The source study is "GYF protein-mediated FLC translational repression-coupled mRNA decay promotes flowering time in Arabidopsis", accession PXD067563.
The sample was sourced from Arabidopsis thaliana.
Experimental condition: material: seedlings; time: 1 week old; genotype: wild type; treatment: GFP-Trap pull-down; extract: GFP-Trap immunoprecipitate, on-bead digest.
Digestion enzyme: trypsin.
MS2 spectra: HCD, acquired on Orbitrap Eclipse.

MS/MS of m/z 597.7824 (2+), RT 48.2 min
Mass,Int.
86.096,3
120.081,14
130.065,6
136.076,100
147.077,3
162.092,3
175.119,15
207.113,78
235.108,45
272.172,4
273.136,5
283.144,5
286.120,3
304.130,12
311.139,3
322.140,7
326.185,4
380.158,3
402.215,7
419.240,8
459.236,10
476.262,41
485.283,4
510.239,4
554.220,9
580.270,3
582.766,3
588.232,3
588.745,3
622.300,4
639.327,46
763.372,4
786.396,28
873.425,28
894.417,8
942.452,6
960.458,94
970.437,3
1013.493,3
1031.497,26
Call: YASSFYGPFR - very high, 99%
Calculated mass: 1193.5506 Da
Explained intensity: 88%
Backbone bonds with an ion: 8 of 9
Order not fixed by the main ion series: P8-F9
Fragment assignments: immonium F 120.081, immonium Y 136.076, y1 175.119, a2 207.113, b2 235.108, FY-CO internal 283.144, b3-H2O 304.130, FY internal 311.139, b3 322.140, y3-NH3 402.215, y3 419.240, y4-NH3 459.236, y4 476.262, y5-NH3 622.300, y5 639.327, y6 786.396, y7 873.425, y8-H2O 942.452, y8 960.458, y9-H2O 1013.493, y9 1031.497